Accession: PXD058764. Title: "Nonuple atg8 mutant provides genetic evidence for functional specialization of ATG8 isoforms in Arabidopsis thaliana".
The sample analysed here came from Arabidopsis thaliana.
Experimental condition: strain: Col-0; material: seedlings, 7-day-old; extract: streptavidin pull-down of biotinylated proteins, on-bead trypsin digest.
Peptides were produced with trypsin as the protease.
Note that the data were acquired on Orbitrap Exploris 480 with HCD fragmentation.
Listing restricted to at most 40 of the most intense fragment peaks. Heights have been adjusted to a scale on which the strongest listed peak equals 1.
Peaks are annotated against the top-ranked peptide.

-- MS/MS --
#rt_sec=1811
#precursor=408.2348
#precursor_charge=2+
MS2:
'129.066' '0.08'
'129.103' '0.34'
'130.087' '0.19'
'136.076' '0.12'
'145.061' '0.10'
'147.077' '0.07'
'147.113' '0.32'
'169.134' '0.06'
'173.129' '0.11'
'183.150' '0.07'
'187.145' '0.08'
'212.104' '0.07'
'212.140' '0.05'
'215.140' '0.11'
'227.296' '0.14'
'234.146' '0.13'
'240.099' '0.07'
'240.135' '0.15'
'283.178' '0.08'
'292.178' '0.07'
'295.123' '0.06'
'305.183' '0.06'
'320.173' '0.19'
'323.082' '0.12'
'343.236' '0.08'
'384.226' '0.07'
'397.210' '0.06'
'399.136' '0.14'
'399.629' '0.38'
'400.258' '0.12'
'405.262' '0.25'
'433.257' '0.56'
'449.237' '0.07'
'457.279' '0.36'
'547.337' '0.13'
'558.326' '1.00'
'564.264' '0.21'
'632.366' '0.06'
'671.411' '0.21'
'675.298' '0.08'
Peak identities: 147.11 y1, 343.24 y3, 400.26 y4, 457.28 y5, 558.33 y6, 671.41 y7, 145.06 b2, 129.10 y1-H2O, 130.09 y1-NH3, 240.14 b3-H2O, 212.10 int(GGP)
Hits: {"GSITGGPVK": "99%"}
Modifications: none; Cleavages seen: 6 of 8; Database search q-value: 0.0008; Residues the ladder does not order: G1-S2, P7-V8